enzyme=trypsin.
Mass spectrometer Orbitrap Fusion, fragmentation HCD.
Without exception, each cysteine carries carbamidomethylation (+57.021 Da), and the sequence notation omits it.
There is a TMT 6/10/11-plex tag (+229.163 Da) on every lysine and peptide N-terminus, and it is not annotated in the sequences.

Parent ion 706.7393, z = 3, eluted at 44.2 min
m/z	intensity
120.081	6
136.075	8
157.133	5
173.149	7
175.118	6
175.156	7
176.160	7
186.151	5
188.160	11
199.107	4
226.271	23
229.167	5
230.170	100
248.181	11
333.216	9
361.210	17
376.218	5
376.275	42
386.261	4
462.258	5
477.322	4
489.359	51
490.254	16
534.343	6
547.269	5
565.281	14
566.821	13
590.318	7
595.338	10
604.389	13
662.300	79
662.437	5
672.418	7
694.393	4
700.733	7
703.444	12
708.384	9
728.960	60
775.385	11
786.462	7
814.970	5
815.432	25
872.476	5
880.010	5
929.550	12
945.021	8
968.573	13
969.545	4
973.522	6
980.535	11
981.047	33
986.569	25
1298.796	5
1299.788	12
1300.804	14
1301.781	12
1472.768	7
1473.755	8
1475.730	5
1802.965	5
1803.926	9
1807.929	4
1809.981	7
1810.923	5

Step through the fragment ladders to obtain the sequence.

The precursor, m/z 706.7393 with charge state 3+, has neutral mass 2117.196 Da.

y series from the C-terminal end, starting value H2O + H+ (19.018):
y1 376.275: +357.257 = K(+229.16)
y2 489.359: +113.084 = L/I
y3 604.389: +115.030 = D
y? 929.550: +325.161 = a gap (residues unknown)
y? 986.569: +57.019 = G
Intact peptide (MH+) less the final y ion: 1131.63 = a gap (residues unknown)

With a proton (1.007) as the starting point, the b ladder from the N-terminus reads:
b1 361.210: +360.203 = M with the terminal +229.16
b2 490.254: +129.044 = E
b3 547.269: +57.015 = G
b4 662.300: +115.031 = D
b5 775.385: +113.085 = L/I

Between the cleavages of b 775.385 and y 986.569, by the precursor mass: 357.26 = K(+229.16)

What the steps support is MEGDLKG<325.161>DLK; they leave the rest open. Mass does not tell L from I, so L stands for either.

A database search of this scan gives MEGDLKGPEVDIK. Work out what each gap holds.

PEV weighs 325.164, for the gap of 325.161.
Its calculated mass is 2117.201 Da, and the precursor gives 2117.196.

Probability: 99%
Peak identities: 376.275 (y1), 489.359 (y2), 604.389 (y3), 929.550 (y6), 986.569 (y7), 672.418 (y8 2+), 728.960 (y9 2+), 361.210 (b1), 490.254 (b2), 547.269 (b3), 662.300 (b4), 775.385 (b5), 566.821 (b6 2+), 595.338 (b7 2+), 708.384 (b9 2+), 815.432 (b11 2+), 969.545 (y7-NH3), 333.216 (a1), 462.258 (a2), 700.733 (precursor-H2O 3+), 230.170 (intact tag)